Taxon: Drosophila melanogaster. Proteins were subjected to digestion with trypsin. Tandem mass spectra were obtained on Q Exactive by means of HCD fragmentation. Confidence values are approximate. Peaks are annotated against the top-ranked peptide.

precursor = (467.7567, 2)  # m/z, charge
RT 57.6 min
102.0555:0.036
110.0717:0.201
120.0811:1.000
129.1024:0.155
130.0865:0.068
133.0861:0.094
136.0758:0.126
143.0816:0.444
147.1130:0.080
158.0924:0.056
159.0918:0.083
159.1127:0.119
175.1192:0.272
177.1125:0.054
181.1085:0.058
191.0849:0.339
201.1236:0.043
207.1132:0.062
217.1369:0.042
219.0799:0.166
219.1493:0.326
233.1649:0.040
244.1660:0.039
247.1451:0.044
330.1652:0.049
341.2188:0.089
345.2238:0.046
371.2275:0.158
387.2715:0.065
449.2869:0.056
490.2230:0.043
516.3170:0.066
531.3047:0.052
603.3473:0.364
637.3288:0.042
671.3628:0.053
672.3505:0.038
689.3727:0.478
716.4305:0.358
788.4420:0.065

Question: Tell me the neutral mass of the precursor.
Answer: Take the m/z, subtract 1.00728, multiply what remains by 2, and you get 933.499 Da.

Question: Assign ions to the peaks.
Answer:
  102.06 immonium E
  158.09 y1-NH3
  175.12 y1
  191.08 a2
  219.08 b2
  330.17 int. LSE
  387.27 y3
  516.32 y4
  603.35 y5
  716.43 y6

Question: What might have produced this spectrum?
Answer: SMLSELVR
Conf.: 0.99
Could also be: none found

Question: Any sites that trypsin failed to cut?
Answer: No missed sites.

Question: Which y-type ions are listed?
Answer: y1, y3, y4, y5 and y6.

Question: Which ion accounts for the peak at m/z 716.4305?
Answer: m/z: 716.4305 | Ion: y6 | Description: the last 6 residues (LSELVR), charge 1+

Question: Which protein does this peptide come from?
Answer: Dynein heavy chain, cytoplasmic (Dhc64C, P37276), residues 4440 to 4447.